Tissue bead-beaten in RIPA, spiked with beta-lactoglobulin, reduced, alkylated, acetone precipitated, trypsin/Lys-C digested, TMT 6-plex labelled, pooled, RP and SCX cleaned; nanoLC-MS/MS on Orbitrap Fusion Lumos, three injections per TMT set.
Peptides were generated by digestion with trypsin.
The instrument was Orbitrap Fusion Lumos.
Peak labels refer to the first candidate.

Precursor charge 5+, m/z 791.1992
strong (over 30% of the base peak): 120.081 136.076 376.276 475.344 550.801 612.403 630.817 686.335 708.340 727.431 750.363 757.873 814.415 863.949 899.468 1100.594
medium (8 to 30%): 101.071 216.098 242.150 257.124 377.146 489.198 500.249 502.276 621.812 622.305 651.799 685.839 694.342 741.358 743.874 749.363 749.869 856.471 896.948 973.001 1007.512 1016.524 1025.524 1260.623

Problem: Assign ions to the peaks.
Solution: 376.276 y1+; 475.344 y2+; 612.403 y3+; 727.431 y4+; 856.471 y5+; 502.276 y6++; 1100.594 y7+; 550.801 y7++; 1260.623 y8+; 630.817 y8++; 896.948 y12++; 377.146 b3+; 651.799 b11++; 708.340 b12++; 757.873 b13++; 814.415 b14++; 863.949 b15++; 899.468 b16++; 973.001 b17++; 1016.524 b18++; 621.812 y8-H2O++; 622.305 y8-NH3++; 685.839 y9-H2O++; 686.335 y9-NH3++; 749.869 y10-H2O++; 750.363 y10-NH3++; 749.363 b13-NH3++; 1007.512 b18-H2O++; 216.098 SQ internal; 242.150 LQ internal; 257.124 QQ internal; 489.198 PFED internal; 101.071 immonium Q; 120.081 immonium F; 136.076 immonium Y

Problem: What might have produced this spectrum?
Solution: FNDLGEEHFRGLVLVAFSQYLQQC(+57.02)PFEDHVK(+229.16) - 99%

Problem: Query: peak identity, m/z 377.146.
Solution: The peak at m/z 377.146 belongs to b3+, i.e. the first 3 residues (FND), charge 1+.

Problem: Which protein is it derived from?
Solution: Albumin (ALB, P49064), residues 35 to 65.

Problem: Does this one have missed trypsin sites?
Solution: Yes; the enzyme missed 1, after R10.

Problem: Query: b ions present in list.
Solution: b3, b11, b12, b13, b14, b15, b16, b17 and b18.